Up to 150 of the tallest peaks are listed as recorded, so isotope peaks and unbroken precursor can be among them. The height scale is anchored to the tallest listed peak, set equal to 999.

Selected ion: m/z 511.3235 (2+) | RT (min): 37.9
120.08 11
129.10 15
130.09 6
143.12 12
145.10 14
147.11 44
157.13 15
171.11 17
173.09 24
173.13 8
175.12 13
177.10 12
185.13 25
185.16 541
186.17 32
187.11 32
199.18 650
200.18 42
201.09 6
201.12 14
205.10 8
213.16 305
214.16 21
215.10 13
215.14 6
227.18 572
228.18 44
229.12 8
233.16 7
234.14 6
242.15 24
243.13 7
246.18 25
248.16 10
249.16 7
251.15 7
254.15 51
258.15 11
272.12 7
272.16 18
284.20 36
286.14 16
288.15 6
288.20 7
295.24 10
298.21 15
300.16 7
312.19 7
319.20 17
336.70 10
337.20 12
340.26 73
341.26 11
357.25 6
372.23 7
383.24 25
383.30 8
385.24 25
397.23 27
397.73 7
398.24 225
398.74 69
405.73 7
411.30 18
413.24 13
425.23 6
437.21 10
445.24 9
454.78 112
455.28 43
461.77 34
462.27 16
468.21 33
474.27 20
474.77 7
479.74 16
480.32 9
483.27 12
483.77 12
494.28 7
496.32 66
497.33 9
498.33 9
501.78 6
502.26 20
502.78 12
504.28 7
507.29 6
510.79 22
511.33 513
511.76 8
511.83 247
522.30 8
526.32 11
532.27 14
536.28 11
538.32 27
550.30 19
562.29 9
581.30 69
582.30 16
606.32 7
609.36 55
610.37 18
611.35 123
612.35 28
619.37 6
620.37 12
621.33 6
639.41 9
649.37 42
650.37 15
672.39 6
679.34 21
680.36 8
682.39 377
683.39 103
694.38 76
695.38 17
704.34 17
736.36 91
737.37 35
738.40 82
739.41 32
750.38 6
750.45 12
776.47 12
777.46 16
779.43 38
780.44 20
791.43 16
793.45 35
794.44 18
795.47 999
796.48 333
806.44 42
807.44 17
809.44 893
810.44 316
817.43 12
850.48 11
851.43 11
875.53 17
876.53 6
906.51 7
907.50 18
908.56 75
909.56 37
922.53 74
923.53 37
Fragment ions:
- y1-H2O, 129.10
- y1-NH3, 130.09
- y1, 147.11
- internal LA-CO, 157.13
- internal LA, 185.13
- a2, 199.18
- a2 isotope, 200.18
- internal DL-CO, 201.12
- b2, 227.18
- b2 isotope, 228.18
- internal DL, 229.12
- y2, 246.18
- internal LH, 251.15
- internal LLA, 298.21
- internal LAD, 300.16
- b3, 340.26
- b3 isotope, 341.26
- y3, 383.24
- a4, 383.30
- y7++, 398.24
- y7++ isotope, 398.74
- b4, 411.30
- internal LLAD, 413.24
- internal ADLH, 437.21
- y8++, 454.78
- y8++ isotope, 455.28
- y4, 496.32
- y4 isotope, 497.33
- a5, 498.33
- prec++, 511.33
- prec++ isotope, 511.83
- b5, 526.32
- y5, 611.35
- y5 isotope, 612.35
- b6, 639.41
- y6, 682.39
- y6 isotope, 683.39
- b7, 776.47
- y7-H2O, 777.46
- y7, 795.47
- y7 isotope, 796.48
- b8, 875.53
- b8 isotope, 876.53
- y8, 908.56
- y8 isotope, 909.56
Suggested sequence: LLLADLHVK [confident, 99%]
Formula: C48H84N12O12
Monoisotopic mass: 1020.6332 Da
Matched intensity: 56%
Observed mass: 1020.632 Da
Stretches of unproven order: none

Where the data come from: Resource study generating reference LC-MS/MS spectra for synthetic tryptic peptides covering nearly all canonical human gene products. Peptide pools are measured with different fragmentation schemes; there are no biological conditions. The sample: run type: standard. Fragmentation: HCD. Material: synthetic peptides.